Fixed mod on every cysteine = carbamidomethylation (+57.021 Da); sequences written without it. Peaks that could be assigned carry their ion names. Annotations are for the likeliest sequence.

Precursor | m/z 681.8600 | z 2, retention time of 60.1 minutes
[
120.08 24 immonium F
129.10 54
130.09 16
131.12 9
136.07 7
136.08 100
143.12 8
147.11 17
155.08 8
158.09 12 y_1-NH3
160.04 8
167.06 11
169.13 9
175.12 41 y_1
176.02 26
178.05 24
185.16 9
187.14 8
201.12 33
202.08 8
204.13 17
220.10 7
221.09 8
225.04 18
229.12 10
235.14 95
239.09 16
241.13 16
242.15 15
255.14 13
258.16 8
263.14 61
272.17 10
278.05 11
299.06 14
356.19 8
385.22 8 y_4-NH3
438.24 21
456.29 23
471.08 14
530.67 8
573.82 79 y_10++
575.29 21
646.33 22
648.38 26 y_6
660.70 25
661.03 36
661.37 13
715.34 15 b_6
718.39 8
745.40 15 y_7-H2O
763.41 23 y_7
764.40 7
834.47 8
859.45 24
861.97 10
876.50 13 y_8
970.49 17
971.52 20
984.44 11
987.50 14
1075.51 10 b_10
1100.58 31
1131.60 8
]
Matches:
* TDNRIDFVGGIR | confident, 99%
Monoisotopic mass: 1361.7052 Da
Precursor mass error: +0.2 ppm
Matched intensity: 21%

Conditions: Proteins were digested with trypsin. MS/MS on Q Exactive, fragmentation by HCD.